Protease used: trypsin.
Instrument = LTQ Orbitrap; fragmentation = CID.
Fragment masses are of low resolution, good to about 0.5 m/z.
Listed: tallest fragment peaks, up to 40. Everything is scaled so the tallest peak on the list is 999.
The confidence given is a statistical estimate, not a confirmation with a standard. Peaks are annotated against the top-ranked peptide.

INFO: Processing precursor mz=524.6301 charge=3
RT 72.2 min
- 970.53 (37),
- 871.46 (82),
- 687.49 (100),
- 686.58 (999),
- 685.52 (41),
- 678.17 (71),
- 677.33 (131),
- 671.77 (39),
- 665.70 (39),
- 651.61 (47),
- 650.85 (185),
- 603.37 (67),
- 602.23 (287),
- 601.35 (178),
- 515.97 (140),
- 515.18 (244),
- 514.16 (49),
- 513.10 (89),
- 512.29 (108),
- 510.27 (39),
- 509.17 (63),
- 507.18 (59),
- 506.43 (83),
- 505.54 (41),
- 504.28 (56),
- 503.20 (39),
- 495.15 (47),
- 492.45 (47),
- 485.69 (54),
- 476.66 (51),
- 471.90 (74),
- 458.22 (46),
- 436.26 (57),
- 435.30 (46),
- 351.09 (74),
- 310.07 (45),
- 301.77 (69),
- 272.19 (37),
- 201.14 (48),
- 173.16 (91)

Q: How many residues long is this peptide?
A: 14 residues in total.

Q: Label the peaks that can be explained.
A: 173.16 -> a2, 201.14 -> b2, 272.19 -> b3, 301.77 -> y5(2+), 436.26 -> b8(2+), 458.22 -> b5, 485.69 -> b9(2+), 601.35 -> y10(2+), 602.23 -> y5, 603.37 -> y5 13C, 650.85 -> y11(2+), 677.33 -> y12-18(2+), 686.58 -> y12(2+), 871.46 -> b8, 970.53 -> b9

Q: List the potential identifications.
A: {"SLAVSRQEVPEKTK": "99%"}